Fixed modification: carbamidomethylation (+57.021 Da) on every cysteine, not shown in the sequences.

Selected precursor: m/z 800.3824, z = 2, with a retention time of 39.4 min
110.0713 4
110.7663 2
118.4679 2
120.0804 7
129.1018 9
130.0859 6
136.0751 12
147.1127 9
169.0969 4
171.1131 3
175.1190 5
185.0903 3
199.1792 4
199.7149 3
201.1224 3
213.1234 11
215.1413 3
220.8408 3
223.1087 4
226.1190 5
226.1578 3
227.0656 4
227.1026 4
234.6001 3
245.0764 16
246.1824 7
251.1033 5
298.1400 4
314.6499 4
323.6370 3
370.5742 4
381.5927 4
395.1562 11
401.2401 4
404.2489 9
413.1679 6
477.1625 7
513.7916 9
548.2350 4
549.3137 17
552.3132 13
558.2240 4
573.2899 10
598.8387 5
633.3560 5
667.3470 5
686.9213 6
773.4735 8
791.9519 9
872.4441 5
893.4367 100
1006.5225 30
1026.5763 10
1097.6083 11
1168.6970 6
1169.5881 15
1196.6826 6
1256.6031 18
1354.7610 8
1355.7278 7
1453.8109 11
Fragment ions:
mz,ion
175.1190,y1 +R
552.3132,y4 +YTL
667.3470,y5 +D
893.4367,y7 +PE
1006.5225,y8 +L
1169.5881,y9 +Y
1256.6031,y10 +S
245.0764,b2 +ED
227.0656,b2-H2O
413.1679,b4-H2O
215.1413,internal TL
223.1087,internal SY-CO
227.1026,internal PE
251.1033,internal SY
136.0751,imm Y
Best match: EDVSYLPEDYTLR - 99%
Theoretical neutral mass: 1598.7464 Da
Matched intensity: 46%
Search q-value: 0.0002
Precursor neutral mass: 1598.750 Da
Order not shown by the fragments: E1-D2, P7-E8, Y10-L12
Likely also present: RIMLSSLPGAAVSAVK/2 at m/z 800.47, with y1 147.1127, y2 246.1824, y4 404.2489, b10 1026.5763, b11 1097.6083, b12 1196.6826, b15 1453.8109

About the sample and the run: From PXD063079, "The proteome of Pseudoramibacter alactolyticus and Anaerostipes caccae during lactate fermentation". Species listed for the study: Anaerostipes caccae and Pseudoramibacter alactolyticus. Recorded for this sample: material: cells; time: mid-exponential phase. Enzyme used for proteolysis: trypsin. How were the spectra acquired? On Q Exactive, using HCD.